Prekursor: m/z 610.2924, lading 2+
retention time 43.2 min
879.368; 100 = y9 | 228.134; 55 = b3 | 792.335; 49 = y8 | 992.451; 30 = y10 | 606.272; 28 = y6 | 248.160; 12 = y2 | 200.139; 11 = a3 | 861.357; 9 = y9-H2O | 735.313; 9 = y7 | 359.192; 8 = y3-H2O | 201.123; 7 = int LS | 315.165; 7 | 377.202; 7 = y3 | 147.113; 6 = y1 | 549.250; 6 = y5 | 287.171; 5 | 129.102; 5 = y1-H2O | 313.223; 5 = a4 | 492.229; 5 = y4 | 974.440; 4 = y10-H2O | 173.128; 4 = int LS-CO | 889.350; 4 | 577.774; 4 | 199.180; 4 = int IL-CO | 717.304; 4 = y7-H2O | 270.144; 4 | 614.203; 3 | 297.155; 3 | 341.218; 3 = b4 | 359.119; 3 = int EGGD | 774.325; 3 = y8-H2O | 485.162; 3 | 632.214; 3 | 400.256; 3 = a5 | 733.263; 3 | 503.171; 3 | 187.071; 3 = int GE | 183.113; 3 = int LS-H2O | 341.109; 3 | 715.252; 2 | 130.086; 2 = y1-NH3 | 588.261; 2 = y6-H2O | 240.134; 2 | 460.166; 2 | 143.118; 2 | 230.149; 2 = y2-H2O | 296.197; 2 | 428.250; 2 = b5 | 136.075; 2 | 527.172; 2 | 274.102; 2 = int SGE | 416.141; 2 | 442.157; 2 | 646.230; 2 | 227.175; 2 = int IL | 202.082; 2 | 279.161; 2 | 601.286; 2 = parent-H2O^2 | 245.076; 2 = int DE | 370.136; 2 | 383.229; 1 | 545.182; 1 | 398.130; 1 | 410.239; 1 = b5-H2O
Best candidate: GGILSGEGGDETK
Estimated confidence: 99%
PTMs: none
Error: -2.1 ppm
Intensity explained: 85%
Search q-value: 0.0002
Neutral mass: 1218.570 Da
Peptide ends: one end was not made by the enzyme
Residues the ladder does not order: G1-I3

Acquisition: The sample was taken from Marchantia polymorpha. Proteolytic enzyme: trypsin. Instrument and fragmentation method: Orbitrap Exploris 480, HCD.